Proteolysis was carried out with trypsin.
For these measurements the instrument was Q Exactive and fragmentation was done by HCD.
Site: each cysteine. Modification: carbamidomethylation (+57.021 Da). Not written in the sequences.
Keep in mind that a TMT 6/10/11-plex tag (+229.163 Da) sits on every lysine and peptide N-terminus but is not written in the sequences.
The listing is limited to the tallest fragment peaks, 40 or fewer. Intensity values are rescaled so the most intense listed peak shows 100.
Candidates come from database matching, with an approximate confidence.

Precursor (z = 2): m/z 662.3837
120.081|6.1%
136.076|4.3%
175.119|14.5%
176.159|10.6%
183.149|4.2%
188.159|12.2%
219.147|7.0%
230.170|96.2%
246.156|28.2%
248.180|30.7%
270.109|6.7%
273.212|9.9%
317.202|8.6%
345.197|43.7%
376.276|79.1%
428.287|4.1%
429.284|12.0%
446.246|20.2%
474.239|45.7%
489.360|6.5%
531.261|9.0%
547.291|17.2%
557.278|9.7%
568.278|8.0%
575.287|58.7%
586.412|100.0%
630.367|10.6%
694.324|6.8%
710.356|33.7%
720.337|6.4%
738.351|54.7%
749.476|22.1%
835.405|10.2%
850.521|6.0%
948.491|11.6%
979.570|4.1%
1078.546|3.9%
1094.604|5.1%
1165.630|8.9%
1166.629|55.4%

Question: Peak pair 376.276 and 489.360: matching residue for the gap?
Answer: Difference 113.084, in line with leucine or isoleucine (L/I) (residue mass 113.084).

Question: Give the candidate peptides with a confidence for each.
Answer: DETYPIK 99%

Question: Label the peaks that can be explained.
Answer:
136.076,immonium Y
230.170,intact tag
317.202,a1
345.197,b1
376.276,y1
446.246,a2
474.239,b2
489.360,y2
547.291,a3
557.278,b3-H2O
575.287,b3
586.412,y3
710.356,a4
720.337,b4-H2O
738.351,b4
749.476,y4
835.405,b5
850.521,y5
948.491,b6
979.570,y6